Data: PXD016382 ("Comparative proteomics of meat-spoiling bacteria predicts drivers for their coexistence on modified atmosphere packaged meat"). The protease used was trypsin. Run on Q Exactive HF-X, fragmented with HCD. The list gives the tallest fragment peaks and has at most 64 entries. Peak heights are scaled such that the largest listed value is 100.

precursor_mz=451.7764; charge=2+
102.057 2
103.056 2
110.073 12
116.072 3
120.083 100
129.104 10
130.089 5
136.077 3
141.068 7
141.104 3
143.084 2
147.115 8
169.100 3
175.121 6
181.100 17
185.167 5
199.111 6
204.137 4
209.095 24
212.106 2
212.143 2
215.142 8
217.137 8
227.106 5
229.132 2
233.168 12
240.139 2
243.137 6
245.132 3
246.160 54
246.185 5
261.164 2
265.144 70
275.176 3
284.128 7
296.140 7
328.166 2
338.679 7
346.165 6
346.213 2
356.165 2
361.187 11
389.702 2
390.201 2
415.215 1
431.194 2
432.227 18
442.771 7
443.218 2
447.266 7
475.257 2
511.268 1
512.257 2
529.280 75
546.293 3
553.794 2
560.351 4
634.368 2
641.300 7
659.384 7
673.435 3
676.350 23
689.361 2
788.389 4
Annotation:
* 129.104 = y1-H2O
* 147.115 = y1
* 447.266 = y5
* 442.771 = prec-H2O++
* 130.089 = y1-NH3
* 204.137 = y2
* 560.351 = y6
* 275.176 = y3
* 673.435 = y7
* 346.213 = y4
* 212.106 = b2-H2O
Candidates, best first:
1. QTLITAAGK, 0.90
Mods: none | Chemical formula: C39H71N11O13 | Monoisotopic mass: 901.5233 Da | Precursor error: +16.6 ppm | Matched intensity: 9% | Backbone bonds with an ion: 7 of 8 | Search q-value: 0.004 | Protein match: Metallophosphoesterase (RAK27_00075, A0AAW9JTN0) | Observed mass: 901.538 Da | Order not shown by the fragments: Q1-T2
Probable co-eluting peptide: EPFPADAR [z=2] - y1 175.121, b2 227.106, y2 246.160, y3 361.187, y4 432.227, y5 529.280, y6 676.350